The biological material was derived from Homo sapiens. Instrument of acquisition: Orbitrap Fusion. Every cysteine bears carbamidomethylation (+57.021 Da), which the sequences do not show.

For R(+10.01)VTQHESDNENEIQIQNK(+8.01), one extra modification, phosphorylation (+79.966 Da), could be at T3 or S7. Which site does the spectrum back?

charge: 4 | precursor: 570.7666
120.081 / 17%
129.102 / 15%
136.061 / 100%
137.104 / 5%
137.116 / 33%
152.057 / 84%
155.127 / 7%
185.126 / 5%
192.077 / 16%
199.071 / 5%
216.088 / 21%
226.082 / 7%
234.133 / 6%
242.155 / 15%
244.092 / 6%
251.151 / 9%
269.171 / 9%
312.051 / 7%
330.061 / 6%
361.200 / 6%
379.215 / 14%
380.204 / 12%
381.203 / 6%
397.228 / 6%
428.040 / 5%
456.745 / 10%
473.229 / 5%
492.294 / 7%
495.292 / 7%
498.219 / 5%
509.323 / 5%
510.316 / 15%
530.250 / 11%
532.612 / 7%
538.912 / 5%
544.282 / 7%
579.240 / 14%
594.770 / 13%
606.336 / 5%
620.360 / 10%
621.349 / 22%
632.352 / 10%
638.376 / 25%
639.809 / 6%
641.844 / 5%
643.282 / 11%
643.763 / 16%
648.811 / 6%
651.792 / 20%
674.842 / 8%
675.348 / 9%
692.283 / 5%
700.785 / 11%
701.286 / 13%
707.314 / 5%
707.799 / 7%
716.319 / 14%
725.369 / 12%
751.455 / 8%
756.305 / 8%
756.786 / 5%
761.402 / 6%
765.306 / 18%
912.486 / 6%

Agreement with b6^2 at 381.203, b4 at 495.292 and b5 at 632.352 is found for S7 but not for T3. The modification is on S7: R(+10.01)VTQHES(+79.97)DNENEIQIQNK(+8.01).

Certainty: 99%
Fragment assignments:
  155.127 y1
  269.171 y2
  397.228 y3
  510.316 y4
  638.376 y5
  751.455 y6
  495.292 b4
  632.352 b5
  761.402 b6
  381.203 b6^2
  579.240 b9^2
  643.763 b10^2
  700.785 b11^2
  765.306 b12^2
  137.116 y1-H2O
  379.215 y3-H2O
  380.204 y3-NH3
  621.349 y5-NH3
  473.229 b8-H3PO4^2
  530.250 b9-H3PO4^2
  594.770 b10-H3PO4^2
  651.792 b11-H3PO4^2
  692.283 b11-NH3^2
  716.319 b12-H3PO4^2
  756.305 b12-H2O^2
  756.786 b12-NH3^2
  701.286 b11^2 iso1